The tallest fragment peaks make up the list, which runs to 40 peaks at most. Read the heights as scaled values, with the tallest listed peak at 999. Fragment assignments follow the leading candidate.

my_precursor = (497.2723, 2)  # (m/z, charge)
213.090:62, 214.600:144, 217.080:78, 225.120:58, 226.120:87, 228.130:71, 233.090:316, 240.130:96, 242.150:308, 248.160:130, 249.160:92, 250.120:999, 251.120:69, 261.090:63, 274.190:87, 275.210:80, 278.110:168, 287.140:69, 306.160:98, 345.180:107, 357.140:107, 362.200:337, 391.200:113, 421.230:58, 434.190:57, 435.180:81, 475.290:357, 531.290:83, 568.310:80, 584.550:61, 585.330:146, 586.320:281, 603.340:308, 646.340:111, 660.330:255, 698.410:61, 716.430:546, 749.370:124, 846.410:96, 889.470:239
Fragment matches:
- y2, 248.160
- y3, 362.200
- y4, 475.290
- y5, 603.340
- y6, 716.430
- b2, 278.110
- b3, 391.200
- y3-17, 345.180
- y5-18, 585.330
- y5-17, 586.320
- y6-18, 698.410
- b2-17, 261.090
- a2, 250.120
- internal-LQ, 242.150
What it could be:
- NYLQLNTK	near certain, 99%
Modified residues: none; Chemical formula: C44H72N12O14; Error: +1.0 ppm; Cleavages seen: 5 of 7; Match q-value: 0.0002; Measured neutral mass: 992.530 Da

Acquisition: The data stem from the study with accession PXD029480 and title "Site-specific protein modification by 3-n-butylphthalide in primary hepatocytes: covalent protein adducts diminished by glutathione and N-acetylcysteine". Sample origin: Rattus norvegicus. Digestion enzyme: trypsin. Note that the instrument was Q Exactive HF-X.